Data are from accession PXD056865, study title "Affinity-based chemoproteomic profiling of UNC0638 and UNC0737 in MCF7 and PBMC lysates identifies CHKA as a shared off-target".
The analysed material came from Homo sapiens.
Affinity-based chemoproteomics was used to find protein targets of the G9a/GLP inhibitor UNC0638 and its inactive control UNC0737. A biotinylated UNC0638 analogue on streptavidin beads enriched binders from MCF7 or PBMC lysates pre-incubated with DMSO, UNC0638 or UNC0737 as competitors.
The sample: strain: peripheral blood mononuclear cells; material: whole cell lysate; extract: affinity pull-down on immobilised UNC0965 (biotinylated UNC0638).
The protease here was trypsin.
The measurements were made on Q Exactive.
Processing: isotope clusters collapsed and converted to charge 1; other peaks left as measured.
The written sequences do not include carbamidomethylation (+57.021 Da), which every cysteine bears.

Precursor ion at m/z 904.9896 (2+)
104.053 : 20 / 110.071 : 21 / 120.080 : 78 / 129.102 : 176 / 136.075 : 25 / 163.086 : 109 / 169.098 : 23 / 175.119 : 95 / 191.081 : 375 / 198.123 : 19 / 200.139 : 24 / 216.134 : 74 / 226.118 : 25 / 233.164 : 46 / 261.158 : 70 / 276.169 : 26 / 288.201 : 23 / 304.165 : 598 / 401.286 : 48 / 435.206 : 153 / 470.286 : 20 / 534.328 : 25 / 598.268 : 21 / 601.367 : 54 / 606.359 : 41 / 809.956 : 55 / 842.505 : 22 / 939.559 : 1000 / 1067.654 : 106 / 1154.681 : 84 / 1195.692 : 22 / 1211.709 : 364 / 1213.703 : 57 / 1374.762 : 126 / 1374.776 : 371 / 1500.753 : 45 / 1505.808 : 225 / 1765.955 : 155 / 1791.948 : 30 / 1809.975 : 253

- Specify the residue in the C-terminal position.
  R = arginine.

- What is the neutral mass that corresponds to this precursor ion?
  With 1.00728 as the proton mass, (m/z − 1.00728) × 2 = 1807.965 Da.

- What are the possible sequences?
  - [Carbamyl]-FLMYGSKPQIAEIIR - 0.90

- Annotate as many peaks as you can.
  [(104.053, "M immonium"), (120.080, "F immonium"), (136.075, "Y immonium"), (163.086, "a1+"), (175.119, "y1+"), (191.081, "b1+"), (198.123, "internal PQ-CO"), (216.134, "internal SK"), (226.118, "internal PQ"), (276.169, "a2+"), (288.201, "y2+"), (304.165, "b2+"), (401.286, "y3+"), (435.206, "b3+"), (470.286, "y8++"), (534.328, "y9++"), (598.268, "b4+"), (601.367, "y5+"), (606.359, "y11++"), (809.956, "y14++"), (842.505, "y7+"), (939.559, "y8+"), (1067.654, "y9+"), (1154.681, "y10+"), (1211.709, "y11+"), (1374.776, "y12+"), (1505.808, "y13+")]

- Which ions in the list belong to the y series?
  y1, y2, y3, y5, y7, y8, y9, y10, y11, y12, y13 and y14.